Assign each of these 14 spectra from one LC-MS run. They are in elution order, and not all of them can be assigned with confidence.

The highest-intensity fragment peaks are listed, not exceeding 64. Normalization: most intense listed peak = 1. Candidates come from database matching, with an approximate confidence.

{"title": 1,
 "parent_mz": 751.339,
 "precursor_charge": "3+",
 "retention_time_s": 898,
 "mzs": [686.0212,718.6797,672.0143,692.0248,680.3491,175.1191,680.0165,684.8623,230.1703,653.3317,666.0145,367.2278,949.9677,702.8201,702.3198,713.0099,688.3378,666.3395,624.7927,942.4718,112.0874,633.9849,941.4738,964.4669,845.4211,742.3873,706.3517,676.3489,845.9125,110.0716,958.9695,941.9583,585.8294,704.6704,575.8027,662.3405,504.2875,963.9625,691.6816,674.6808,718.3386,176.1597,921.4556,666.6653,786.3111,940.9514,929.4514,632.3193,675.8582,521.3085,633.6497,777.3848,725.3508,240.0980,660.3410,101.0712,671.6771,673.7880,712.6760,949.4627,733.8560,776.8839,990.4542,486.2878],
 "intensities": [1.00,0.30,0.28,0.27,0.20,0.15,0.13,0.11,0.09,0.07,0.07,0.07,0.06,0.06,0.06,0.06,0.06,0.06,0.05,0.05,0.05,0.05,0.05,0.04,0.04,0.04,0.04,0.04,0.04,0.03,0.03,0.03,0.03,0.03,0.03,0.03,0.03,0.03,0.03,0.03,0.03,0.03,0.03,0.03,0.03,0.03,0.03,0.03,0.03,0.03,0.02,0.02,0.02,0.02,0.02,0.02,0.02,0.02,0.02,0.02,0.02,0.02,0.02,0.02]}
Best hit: (+229.16)-HHS(+79.97)DS(+79.97)EEEK(+229.16)SHRR (confidence 0.95)
Interpreted peaks: 175.1191 y1, 521.3085 y6++, 585.8294 y7++, 733.8560 y9++, 367.2278 b1, 504.2875 b2, 786.3111 b4, 684.8623 y9-H3PO4++, 688.3378 b4-H3PO4, 990.4542 b12-H3PO4++, 718.6797 precursor-H3PO4+++, 110.0716 imm(H), 112.0874 imm(R-NH3), 230.1703 whole tag

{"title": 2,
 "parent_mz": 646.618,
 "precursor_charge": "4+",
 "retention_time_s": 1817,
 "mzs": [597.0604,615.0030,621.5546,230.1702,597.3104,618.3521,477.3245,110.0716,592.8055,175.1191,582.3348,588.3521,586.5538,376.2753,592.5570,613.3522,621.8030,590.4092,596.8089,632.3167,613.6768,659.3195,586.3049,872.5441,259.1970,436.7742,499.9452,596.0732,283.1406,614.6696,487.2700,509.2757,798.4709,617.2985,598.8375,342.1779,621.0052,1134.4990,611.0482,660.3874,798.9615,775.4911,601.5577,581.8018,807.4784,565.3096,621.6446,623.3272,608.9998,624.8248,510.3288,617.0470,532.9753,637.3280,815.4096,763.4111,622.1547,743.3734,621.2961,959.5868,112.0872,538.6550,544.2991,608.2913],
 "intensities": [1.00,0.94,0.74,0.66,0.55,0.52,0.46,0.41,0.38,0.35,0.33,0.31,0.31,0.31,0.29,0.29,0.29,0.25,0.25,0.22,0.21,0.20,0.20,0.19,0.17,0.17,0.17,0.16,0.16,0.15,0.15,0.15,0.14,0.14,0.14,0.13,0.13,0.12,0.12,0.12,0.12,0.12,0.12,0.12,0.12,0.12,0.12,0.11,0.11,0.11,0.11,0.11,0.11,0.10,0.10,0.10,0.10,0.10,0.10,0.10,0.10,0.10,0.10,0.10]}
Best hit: (+229.16)-RK(+229.16)S(+79.97)NHLNHVSPGQLTK(+229.16) (confidence 0.70) or (+229.16)-RK(+229.16)SNHLNHVS(+79.97)PGQLTK(+229.16) (confidence 0.15)
Same sequence; the site is what is uncertain.
Interpreted peaks under the best match: 376.2753 y1, 477.3245 y2, 590.4092 y3, 775.4911 y5, 872.5441 y6, 436.7742 y6++, 959.5868 y7, 763.4111 b8++, 509.2757 b8+++, 807.4784 b10-H3PO4++, 110.0716 imm(H), 112.0872 imm(R-NH3), 230.1702 whole tag

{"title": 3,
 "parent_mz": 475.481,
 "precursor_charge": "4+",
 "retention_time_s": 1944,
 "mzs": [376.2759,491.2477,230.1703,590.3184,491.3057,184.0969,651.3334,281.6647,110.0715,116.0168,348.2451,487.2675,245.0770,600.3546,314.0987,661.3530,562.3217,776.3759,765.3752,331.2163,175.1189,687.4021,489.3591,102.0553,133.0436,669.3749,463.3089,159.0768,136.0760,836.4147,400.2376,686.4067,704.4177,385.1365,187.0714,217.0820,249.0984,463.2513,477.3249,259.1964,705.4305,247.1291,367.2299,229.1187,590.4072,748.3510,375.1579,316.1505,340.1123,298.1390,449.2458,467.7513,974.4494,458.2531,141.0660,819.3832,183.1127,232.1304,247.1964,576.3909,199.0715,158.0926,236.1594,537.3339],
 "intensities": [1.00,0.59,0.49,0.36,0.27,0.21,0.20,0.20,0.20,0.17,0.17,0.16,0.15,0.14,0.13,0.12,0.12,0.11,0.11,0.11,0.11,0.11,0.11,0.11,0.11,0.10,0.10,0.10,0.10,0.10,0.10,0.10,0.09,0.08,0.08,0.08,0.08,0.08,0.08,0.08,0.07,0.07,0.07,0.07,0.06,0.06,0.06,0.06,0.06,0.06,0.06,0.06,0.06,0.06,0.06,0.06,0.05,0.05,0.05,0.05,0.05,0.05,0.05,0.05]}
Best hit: (+229.16)-TC(+57.02)VADESAANC(+57.02)DK(+229.16) (confidence 0.99)
Interpreted peaks: 376.2759 y1, 491.3057 y2, 651.3334 y3, 765.3752 y4, 836.4147 y5, 331.2163 b1, 491.2477 b2, 590.3184 b3, 661.3530 b4, 776.3759 b5, 748.3510 y4-NH3, 819.3832 y5-NH3, 974.4494 b7-H2O, 463.2513 a2, 562.3217 a3, 141.0660 int SA-H2O, 159.0768 int SA, 187.0714 int AD, 199.0715 int ES-H2O, 217.0820 int ES, 245.0770 int DE, 102.0553 imm(E), 133.0436 imm(C(cam)), 230.1703 whole tag

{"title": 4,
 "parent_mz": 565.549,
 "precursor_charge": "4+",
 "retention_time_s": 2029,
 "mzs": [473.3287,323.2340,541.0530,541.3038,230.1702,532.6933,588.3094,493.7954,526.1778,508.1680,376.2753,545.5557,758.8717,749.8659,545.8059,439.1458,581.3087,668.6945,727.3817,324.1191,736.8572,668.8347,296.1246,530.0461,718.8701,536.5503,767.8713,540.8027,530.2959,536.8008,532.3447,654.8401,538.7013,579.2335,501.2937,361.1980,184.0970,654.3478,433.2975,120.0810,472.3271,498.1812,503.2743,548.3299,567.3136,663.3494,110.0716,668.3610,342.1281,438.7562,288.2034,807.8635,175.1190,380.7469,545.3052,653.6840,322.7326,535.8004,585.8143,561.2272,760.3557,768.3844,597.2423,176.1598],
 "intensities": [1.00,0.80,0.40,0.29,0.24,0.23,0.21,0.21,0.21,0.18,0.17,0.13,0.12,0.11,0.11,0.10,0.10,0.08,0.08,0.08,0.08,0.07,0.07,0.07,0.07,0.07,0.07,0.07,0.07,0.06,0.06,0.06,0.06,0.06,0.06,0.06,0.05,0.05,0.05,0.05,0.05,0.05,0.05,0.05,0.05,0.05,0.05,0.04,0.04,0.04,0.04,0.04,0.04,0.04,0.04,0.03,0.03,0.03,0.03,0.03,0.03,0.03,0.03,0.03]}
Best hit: (+229.16)-C(+57.02)K(+229.16)EETS(+79.97)PEDLRK(+229.16) (confidence 0.90) or (+229.16)-C(+57.02)K(+229.16)EET(+79.97)SPEDLRK(+229.16) (confidence 0.10)
Same sequence; the site is what is uncertain.
Interpreted peaks under the best match: 376.2753 y1, 323.2340 y3++, 380.7469 y4++, 493.7954 y6++, 438.7562 b3++, 503.2743 b4++, 807.8635 b9++, 588.3094 b6-H3PO4++, 758.8717 b9-H3PO4++, 541.0530 precursor-H3PO4++++, 324.1191 int PED-H2O, 342.1281 int PED, 230.1702 whole tag, 541.3038 precursor-H3PO4++++ isotope

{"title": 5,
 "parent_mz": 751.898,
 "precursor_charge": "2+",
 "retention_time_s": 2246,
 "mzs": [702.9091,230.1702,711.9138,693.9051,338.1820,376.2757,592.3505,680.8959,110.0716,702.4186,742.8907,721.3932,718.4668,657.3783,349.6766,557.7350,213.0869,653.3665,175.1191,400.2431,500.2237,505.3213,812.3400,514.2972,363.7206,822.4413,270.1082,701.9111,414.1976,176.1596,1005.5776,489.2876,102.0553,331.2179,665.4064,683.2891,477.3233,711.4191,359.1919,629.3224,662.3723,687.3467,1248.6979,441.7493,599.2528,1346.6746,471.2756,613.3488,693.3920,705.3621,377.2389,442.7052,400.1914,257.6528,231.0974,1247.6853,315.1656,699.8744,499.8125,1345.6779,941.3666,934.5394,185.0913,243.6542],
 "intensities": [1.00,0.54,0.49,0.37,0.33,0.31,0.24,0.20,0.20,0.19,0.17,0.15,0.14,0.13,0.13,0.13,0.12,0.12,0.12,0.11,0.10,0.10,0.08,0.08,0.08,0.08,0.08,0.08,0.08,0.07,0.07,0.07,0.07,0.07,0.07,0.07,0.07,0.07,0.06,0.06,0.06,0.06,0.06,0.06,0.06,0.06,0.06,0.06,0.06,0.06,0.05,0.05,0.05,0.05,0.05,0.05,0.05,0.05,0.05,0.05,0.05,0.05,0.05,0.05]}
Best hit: (+229.16)-TS(+79.97)ATDLQTK(+229.16) (confidence 0.95)
Interpreted peaks: 376.2757 y1, 477.3233 y2, 718.4668 y4, 934.5394 y6, 1005.5776 y7, 331.2179 b1, 400.2431 b2-H3PO4, 471.2756 b3-H3PO4, 687.3467 b5-H3PO4, 702.9091 precursor-H3PO4++, 742.8907 precursor-H2O++, 230.1702 whole tag

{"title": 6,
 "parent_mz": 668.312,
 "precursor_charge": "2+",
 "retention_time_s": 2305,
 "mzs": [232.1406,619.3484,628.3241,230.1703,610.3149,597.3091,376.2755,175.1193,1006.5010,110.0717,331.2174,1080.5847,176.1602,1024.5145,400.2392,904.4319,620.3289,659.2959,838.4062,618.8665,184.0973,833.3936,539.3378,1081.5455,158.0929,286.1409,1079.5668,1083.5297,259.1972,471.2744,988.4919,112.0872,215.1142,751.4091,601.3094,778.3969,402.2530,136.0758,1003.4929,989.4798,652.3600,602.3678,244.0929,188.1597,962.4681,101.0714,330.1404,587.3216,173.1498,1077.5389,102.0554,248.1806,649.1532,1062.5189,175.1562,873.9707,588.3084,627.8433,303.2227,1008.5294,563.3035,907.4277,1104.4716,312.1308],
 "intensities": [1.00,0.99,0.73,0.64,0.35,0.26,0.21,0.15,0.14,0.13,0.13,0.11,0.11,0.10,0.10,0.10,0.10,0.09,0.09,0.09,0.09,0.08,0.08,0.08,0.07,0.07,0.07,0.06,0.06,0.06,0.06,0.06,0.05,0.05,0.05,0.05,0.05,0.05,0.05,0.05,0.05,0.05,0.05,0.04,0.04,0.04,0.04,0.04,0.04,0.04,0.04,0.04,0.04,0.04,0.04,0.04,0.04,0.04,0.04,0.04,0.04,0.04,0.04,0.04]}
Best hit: (+229.16)-TS(+79.97)YTNLDGR (confidence 0.98)
Interpreted peaks: 175.1193 y1, 232.1406 y2, 838.4062 y7, 331.2174 b1, 158.0929 y1-NH3, 215.1142 y2-NH3, 330.1404 y3-NH3, 907.4277 y8-H3PO4, 400.2392 b2-H3PO4, 563.3035 b3-H3PO4, 778.3969 b5-H3PO4, 1006.5010 b7-H3PO4, 303.2227 a1, 286.1409 int LDG, 112.0872 imm(R-NH3), 136.0758 imm(Y), 230.1703 whole tag

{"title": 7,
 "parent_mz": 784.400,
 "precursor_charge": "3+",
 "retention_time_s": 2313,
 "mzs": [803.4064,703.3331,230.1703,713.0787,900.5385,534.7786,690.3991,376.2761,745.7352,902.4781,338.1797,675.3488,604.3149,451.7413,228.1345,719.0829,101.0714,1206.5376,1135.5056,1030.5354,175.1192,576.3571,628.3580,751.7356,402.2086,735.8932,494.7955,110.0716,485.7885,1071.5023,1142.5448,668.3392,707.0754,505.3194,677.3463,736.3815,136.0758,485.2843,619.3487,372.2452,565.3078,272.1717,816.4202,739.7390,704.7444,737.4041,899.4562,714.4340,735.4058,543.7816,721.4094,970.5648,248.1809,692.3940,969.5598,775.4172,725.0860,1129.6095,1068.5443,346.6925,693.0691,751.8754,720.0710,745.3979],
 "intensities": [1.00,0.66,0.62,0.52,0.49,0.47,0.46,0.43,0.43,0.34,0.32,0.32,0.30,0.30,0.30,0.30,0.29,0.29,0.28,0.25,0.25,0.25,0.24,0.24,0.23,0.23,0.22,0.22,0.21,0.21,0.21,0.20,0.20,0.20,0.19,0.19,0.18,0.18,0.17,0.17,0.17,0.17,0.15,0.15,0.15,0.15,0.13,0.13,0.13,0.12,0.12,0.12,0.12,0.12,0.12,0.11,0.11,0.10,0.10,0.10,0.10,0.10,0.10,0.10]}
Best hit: (+229.16)-K(+229.16)SS(+79.97)TGSPTS(+79.97)PINAEK(+229.16) (confidence 0.50) or (+229.16)-K(+229.16)SSTGS(+79.97)PTS(+79.97)PINAEK(+229.16) (confidence 0.15) or (+229.16)-K(+229.16)S(+79.97)STGSPTS(+79.97)PINAEK(+229.16) (confidence 0.15) or (+229.16)-K(+229.16)SS(+79.97)TGS(+79.97)PTSPINAEK(+229.16) (confidence 0.10)
Same sequence; the site is what is uncertain.
Interpreted peaks under the best match: 376.2761 y1, 505.3194 y2, 576.3571 y3, 690.3991 y4, 900.5385 y6, 543.7816 b6++, 969.5598 y7-H3PO4, 485.2843 y7-H3PO4++, 372.2452 b3-H3PO4++, 1068.5443 b6-H2O, 494.7955 b6-H3PO4++, 534.7786 b6-H2O++, 677.3463 b9-H3PO4++, 751.7356 precursor-H3PO4+++, 230.1703 whole tag, 485.7885 y7-H3PO4++ isotope, 970.5648 y7-H3PO4 isotope

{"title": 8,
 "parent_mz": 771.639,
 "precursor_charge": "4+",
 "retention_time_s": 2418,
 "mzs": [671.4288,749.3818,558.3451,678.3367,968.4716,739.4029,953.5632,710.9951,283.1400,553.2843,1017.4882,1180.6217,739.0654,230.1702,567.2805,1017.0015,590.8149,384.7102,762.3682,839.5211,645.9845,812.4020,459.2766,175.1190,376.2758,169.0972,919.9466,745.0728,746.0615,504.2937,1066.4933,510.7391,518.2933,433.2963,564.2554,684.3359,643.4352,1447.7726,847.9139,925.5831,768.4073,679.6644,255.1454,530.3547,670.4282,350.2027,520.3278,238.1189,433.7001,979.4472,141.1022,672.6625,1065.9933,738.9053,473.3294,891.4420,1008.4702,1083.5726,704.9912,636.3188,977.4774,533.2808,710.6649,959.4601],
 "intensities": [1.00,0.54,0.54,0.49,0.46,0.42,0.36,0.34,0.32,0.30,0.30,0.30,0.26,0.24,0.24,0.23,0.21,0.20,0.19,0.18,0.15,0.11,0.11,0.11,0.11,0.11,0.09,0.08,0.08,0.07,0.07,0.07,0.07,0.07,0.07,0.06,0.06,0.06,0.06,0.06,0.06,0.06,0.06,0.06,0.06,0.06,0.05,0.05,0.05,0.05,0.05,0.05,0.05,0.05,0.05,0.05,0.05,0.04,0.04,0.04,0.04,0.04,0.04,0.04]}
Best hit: (+229.16)-GATVLPANPPGSAGS(+79.97)GK(+229.16)DQC(+57.02)C(+57.02)SGK(+229.16) (confidence 0.85) or (+229.16)-GATVLPANPPGS(+79.97)AGSGK(+229.16)DQC(+57.02)C(+57.02)SGK(+229.16) (confidence 0.05)
Same sequence; the site is what is uncertain.
Interpreted peaks under the best match: 376.2758 y1, 433.2963 y2, 520.3278 y3, 749.3818 y9++, 1065.9933 y16++, 710.9951 y16+++, 459.2766 b3, 558.3451 b4, 671.4288 b5, 839.5211 b7, 953.5632 b8, 812.4020 y11-H3PO4++, 847.9139 y12-H3PO4++, 891.4420 y13-H3PO4++, 919.9466 y14-H3PO4++, 968.4716 y15-H3PO4++, 1017.0015 y16-H3PO4++, 643.4352 a5, 141.1022 int PA-CO, 169.0972 int PA, 283.1400 int PAN, 230.1702 whole tag, 1066.4933 y16++ isotope

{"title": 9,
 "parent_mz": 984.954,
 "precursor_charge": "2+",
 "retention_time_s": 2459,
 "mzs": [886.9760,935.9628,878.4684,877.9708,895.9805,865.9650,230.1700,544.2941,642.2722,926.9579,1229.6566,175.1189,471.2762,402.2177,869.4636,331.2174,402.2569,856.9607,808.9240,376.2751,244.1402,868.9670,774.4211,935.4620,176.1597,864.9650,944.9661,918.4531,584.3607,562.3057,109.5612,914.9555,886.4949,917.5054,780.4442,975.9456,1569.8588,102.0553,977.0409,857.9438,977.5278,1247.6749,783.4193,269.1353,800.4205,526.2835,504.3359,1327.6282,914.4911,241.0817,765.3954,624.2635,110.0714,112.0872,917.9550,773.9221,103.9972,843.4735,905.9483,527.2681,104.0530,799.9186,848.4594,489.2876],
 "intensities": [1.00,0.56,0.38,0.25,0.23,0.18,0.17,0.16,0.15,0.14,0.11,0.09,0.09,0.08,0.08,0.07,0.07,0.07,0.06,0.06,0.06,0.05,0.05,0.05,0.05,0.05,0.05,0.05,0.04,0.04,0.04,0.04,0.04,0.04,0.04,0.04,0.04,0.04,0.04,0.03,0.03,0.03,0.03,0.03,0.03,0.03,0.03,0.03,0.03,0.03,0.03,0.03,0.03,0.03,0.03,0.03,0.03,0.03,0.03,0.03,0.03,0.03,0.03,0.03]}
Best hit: (+229.16)-TASLT(+79.97)SAASIDGSRS(+79.97)R (confidence 0.25) or (+229.16)-TASLTSAAS(+79.97)IDGSRS(+79.97)R (confidence 0.20) or (+229.16)-TASLTS(+79.97)AASIDGSRS(+79.97)R (confidence 0.20) or (+229.16)-TAS(+79.97)LTSAASIDGSRS(+79.97)R (confidence 0.15)
Same sequence; the site is what is uncertain.
Interpreted peaks under the best match: 175.1189 y1, 642.2722 y5, 331.2174 b1, 402.2569 b2, 489.2876 b3, 1327.6282 b11, 244.1402 y2-H3PO4, 544.2941 y5-H3PO4, 624.2635 y5-H2O, 471.2762 b3-H2O, 584.3607 b4-H2O, 843.4735 b7-H3PO4, 1229.6566 b11-H3PO4, 935.9628 precursor-H3PO4++, 975.9456 precursor-H2O++, 112.0872 imm(R-NH3), 230.1700 whole tag

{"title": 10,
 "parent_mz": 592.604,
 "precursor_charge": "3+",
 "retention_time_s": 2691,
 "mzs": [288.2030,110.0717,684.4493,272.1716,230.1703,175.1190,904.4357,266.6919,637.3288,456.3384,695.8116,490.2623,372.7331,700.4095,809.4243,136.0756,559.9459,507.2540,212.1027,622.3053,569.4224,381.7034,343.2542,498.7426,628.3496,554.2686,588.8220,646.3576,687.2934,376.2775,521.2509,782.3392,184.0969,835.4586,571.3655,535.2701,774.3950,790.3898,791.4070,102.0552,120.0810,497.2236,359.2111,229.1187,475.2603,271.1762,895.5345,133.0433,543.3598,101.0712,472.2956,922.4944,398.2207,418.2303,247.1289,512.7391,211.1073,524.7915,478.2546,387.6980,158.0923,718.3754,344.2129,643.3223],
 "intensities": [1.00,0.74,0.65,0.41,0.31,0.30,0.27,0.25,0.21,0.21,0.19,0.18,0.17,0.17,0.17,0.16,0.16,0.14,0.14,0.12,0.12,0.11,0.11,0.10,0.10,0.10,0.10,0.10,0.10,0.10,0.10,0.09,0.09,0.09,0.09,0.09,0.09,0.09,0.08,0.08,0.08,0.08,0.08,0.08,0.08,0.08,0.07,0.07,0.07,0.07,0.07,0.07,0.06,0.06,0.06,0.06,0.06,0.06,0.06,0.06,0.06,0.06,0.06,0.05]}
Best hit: (+229.16)-NTES(+79.97)FNHFSDLR (confidence 0.70) or (+229.16)-NT(+79.97)ESFNHFSDLR (confidence 0.30)
Same sequence; the site is what is uncertain.
Interpreted peaks under the best match: 175.1190 y1, 288.2030 y2, 490.2623 y4, 637.3288 y5, 774.3950 y6, 387.6980 y6++, 344.2129 b1, 687.2934 b9++, 158.0923 y1-NH3, 271.1762 y2-NH3, 643.3223 b4-H3PO4, 790.3898 b5-H3PO4, 904.4357 b6-H3PO4, 521.2509 b7-H3PO4++, 695.8116 b10-H3PO4++, 559.9459 precursor-H3PO4+++, 229.1187 int DL, 102.0552 imm(E), 110.0717 imm(H), 120.0810 imm(F), 230.1703 whole tag

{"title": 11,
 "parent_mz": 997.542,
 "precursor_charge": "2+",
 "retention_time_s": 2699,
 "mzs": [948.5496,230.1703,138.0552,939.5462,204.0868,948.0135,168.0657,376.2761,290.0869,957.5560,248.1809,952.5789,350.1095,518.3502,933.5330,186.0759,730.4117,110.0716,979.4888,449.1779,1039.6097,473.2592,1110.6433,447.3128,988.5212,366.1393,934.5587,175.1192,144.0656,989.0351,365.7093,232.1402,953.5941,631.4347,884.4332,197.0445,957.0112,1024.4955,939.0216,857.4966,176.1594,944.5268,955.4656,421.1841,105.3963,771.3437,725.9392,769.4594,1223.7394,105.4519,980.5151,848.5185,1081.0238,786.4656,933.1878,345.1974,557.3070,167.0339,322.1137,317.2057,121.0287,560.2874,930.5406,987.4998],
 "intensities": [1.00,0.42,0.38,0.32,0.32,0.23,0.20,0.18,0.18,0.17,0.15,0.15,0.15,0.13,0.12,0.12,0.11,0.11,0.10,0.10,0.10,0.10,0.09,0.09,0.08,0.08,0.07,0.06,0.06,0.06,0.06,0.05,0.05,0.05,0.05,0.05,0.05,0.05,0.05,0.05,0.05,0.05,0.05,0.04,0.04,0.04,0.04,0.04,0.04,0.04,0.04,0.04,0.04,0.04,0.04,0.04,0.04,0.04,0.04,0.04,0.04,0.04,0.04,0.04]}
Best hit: (+229.16)-SSS(+79.97)SLLASPSHIAAK(+229.16) (confidence 0.50) or (+229.16)-SS(+79.97)SSLLASPSHIAAK(+229.16) (confidence 0.30) or (+229.16)-SSSS(+79.97)LLASPSHIAAK(+229.16) (confidence 0.10)
Same sequence; the site is what is uncertain.
Interpreted peaks under the best match: 376.2761 y1, 447.3128 y2, 518.3502 y3, 631.4347 y4, 952.5789 y7, 1039.6097 y8, 1110.6433 y9, 1223.7394 y10, 317.2057 b1, 771.3437 b5, 884.4332 b6, 955.4656 b7, 934.5587 y7-H2O, 473.2592 b3-H3PO4, 560.2874 b4-H3PO4, 857.4966 b7-H3PO4, 944.5268 b8-H3PO4, 1024.4955 b8-H2O, 948.5496 precursor-H3PO4++, 989.0351 precursor-NH3++, 110.0716 imm(H), 230.1703 whole tag

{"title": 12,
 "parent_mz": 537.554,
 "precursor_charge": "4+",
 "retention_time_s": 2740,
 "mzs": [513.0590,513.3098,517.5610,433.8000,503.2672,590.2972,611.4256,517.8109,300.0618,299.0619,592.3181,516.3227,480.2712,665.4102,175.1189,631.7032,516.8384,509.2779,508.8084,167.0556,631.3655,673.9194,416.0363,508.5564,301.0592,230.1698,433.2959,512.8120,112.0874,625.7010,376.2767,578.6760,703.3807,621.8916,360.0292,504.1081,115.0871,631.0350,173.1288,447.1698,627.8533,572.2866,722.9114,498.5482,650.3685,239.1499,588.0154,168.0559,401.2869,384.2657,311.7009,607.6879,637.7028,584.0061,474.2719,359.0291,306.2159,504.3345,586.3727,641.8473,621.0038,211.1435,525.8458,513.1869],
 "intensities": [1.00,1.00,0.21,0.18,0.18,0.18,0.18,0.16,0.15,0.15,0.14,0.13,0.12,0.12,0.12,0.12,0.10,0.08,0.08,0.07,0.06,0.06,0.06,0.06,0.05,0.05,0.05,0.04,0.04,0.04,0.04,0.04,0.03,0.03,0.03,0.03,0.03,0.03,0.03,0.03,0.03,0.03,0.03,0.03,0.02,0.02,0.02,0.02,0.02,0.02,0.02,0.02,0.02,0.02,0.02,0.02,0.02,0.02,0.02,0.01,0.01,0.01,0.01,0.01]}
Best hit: (+229.16)-ASDSLSARPS(+79.97)VRPLLLR (confidence 0.98)
Interpreted peaks: 175.1189 y1, 401.2869 y3, 611.4256 y5, 306.2159 y5++, 384.2657 y6++, 433.8000 y7++, 722.9114 y12++, 503.2672 b3, 590.2972 b4, 703.3807 b5, 509.2779 b8++, 516.8384 y9-H3PO4++, 673.9194 y12-H3PO4++, 572.2866 b4-H2O, 592.3181 b10-H3PO4++, 641.8473 b11-H3PO4++, 513.0590 precursor-H3PO4++++, 211.1435 int PL, 112.0874 imm(R-NH3), 230.1698 whole tag, 513.3098 precursor-H3PO4++++ isotope

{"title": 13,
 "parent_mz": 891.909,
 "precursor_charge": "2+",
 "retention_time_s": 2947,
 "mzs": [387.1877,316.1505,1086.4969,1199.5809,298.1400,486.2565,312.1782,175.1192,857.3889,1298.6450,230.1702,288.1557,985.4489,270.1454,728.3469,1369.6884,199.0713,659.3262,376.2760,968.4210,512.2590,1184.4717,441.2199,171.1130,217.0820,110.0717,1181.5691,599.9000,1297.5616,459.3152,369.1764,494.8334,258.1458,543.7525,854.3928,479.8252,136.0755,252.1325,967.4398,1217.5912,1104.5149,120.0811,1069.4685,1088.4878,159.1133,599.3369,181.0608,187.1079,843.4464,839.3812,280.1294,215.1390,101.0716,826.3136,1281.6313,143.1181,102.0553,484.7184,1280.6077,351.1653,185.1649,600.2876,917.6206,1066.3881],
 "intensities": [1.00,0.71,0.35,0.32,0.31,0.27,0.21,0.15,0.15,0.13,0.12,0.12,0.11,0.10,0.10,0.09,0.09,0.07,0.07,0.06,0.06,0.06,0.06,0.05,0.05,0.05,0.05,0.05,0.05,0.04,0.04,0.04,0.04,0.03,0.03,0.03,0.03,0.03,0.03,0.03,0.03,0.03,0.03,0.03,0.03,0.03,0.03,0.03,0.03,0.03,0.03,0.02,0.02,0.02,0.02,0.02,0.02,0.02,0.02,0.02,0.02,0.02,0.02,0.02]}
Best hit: (+42.01)-SSVAVLTQES(+79.97)FAEHR (confidence 0.99)
Interpreted peaks: 175.1192 y1, 312.1782 y2, 441.2199 y3, 512.2590 y4, 659.3262 y5, 1184.4717 y9, 1297.5616 y10, 217.0820 b2, 316.1505 b3, 387.1877 b4, 486.2565 b5, 599.3369 b6, 728.3469 y6-H3PO4, 857.3889 y7-H3PO4, 985.4489 y8-H3PO4, 1086.4969 y9-H3PO4, 543.7525 y9-H3PO4++, 1199.5809 y10-H3PO4, 1298.6450 y11-H3PO4, 1369.6884 y12-H3PO4, 199.0713 b2-H2O, 298.1400 b3-H2O, 369.1764 b4-H2O, 102.0553 a1, 288.1557 a3, 143.1181 int VA-CO, 159.1133 int SV-CO, 171.1130 int VA, 187.1079 int SV, 215.1390 int LT, 258.1458 int SVA, 101.0716 imm(Q), 110.0717 imm(H), 120.0811 imm(F)

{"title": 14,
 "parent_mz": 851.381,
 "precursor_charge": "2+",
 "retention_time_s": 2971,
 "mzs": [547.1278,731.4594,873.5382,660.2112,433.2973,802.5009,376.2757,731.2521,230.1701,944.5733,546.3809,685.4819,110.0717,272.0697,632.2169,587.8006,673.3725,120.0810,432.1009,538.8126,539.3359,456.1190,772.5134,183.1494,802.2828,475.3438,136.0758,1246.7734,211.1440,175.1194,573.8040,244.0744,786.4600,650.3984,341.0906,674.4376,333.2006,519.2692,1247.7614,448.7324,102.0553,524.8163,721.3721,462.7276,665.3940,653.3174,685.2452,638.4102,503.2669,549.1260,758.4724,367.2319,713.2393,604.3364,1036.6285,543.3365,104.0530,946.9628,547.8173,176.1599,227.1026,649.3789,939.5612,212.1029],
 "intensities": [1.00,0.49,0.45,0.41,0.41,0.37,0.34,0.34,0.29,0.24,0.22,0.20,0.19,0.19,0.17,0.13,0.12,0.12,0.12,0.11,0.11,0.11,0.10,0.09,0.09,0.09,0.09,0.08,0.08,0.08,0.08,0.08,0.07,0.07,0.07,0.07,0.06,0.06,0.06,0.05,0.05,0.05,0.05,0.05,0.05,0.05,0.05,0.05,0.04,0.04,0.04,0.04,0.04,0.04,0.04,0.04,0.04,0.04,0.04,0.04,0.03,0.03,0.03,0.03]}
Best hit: (+42.01)-S(+79.97)C(+57.02)C(+57.02)DLAAAGQLGK(+229.16) (confidence 0.99)
Interpreted peaks: 376.2757 y1, 433.2973 y2, 546.3809 y3, 674.4376 y4, 731.4594 y5, 802.5009 y6, 873.5382 y7, 944.5733 y8, 272.0697 b2-H3PO4, 432.1009 b3-H3PO4, 547.1278 b4-H3PO4, 660.2112 b5-H3PO4, 731.2521 b6-H3PO4, 802.2828 b7-H3PO4, 230.1701 whole tag

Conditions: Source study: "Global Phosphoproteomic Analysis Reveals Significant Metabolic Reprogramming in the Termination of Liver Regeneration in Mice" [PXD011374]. The analysed material came from Mus musculus. The study maps protein phosphorylation in mouse liver at day 5 after partial hepatectomy, the termination phase of liver regeneration. It compares this with control liver. Samples were TMT-labelled and pooled, fractionated by high-pH reverse-phase chromatography, and phosphopeptides were enriched before LC-MS/MS. Proteins were digested with trypsin. The peptide ions were fragmented by HCD; the mass spectrometer was Q Exactive Plus.